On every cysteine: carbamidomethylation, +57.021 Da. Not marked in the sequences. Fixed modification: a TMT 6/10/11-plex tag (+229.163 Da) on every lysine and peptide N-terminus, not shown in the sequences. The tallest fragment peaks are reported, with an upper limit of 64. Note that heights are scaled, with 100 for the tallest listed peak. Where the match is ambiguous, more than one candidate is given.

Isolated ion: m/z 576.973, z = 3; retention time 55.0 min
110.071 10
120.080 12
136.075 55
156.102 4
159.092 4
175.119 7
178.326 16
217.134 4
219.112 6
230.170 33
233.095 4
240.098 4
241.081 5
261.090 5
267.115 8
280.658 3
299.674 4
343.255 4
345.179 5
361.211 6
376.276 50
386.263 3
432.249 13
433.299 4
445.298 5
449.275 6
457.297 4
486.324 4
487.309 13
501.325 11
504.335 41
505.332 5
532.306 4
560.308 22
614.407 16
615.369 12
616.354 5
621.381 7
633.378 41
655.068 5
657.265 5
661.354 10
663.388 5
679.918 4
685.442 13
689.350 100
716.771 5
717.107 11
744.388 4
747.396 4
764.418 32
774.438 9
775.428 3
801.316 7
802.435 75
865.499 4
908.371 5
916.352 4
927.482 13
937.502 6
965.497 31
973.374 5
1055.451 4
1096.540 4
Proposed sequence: MAQELYMEQK (0.99)
Elemental formula: C70[13C]8H127N15[15N]2O22S2
Calculated mass: 1727.8992 Da
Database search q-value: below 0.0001
Protein match: Eukaryotic translation initiation factor 3 subunit B (EIF3B, P55884)
Taxon: Homo sapiens
Precursor neutral mass: 1727.897 Da
Order not shown by the fragments: none
Matched peaks: 689.350 b4 | 802.435 b5 | 136.075 Y immonium | 376.276 y1 | 633.378 y3 | 504.335 y2 | 230.170 cleaved tag | 764.418 y4 | 965.497 b6 | 560.308 b3 | 432.249 b2 | 487.309 y2-NH3 | 927.482 y5 | 615.369 y3-H2O | 661.354 a4 | 774.438 a5 | 361.211 b1 | 937.502 a6 | 616.354 y3-NH3 | 261.090 int(ME) | 486.324 y2-H2O | 233.095 int(ME-CO) | 1096.540 b7 | 747.396 y4-NH3

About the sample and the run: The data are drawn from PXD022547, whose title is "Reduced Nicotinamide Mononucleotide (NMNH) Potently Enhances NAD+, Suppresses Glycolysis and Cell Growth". Sample source (organism): Homo sapiens. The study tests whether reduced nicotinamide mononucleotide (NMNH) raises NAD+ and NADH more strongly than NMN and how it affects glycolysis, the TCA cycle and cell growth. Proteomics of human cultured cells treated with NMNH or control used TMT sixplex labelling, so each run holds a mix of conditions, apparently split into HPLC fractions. Recorded for this sample: material: cultured cells. Digestion: trypsin. The instrument was Orbitrap Fusion Lumos, and the fragmentation method was HCD.